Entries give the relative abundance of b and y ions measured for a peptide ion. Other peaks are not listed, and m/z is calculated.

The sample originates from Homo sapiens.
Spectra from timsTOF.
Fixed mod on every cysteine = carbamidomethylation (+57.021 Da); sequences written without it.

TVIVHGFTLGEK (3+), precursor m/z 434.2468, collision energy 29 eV
314.207	19	b3
333.177	97	y3
413.276	42	b4
428.240	26	b8(2+)
444.732	100	y8(2+)
446.261	19	y4
494.267	28	y9(2+)
547.309	23	y5
550.809	51	y10(2+)
600.343	25	y11(2+)
607.356	26	b6
694.377	33	y6
751.398	77	y7
888.457	14	y8
968.556	6	b9
987.526	11	y9
1100.610	24	y10

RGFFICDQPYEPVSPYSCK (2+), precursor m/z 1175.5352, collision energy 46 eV
654.292	100	y5
741.324	54	y6
896.408	52	b7
937.445	72	y8
1024.467	53	b8
1326.604	54	y11

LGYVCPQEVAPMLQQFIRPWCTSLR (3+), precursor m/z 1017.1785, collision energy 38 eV
334.176	59	b3
433.245	59	b4
593.275	37	b5
818.387	36	b7
919.445	28	y7
967.000	53	y15(2+)
1002.519	60	y16(2+)
1046.498	36	b9
1052.053	52	y17(2+)
1116.574	58	y18(2+)
1117.535	87	b10
1180.604	100	y19(2+)
1229.130	88	y20(2+)
1309.146	52	y21(2+)
1358.680	67	y22(2+)
1438.208	22	b24(2+)

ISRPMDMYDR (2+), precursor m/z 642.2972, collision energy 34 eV
201.123	32	b2
290.146	25	y2
357.224	62	b3
453.209	57	y3
584.250	41	y4
585.318	60	b5
699.277	100	y5
700.345	68	b6
830.317	47	y6
831.385	77	b7
927.370	74	y7
1109.475	38	b9
1170.503	21	y9

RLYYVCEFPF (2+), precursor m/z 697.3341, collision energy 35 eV
263.139	100	y2
410.207	30	y3
433.256	28	b3
539.250	59	y4
596.319	27	b4
695.388	36	b5
699.281	23	y5
855.418	32	b6
961.412	11	y7
984.461	71	b7
1131.529	79	b8

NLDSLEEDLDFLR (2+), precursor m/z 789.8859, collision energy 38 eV
228.134	12	b2
288.203	16	y2
343.161	63	b3
430.193	53	b4
435.271	35	y3
543.277	25	b5
550.298	47	y4
663.382	69	y5
672.320	27	b6
778.409	45	y6
801.362	12	b7
907.452	68	y7
916.389	8	b8
1029.474	13	b9
1036.495	100	y8
1144.500	10	b10
1149.579	43	y9
1236.611	47	y10
1351.638	40	y11
1404.653	13	b12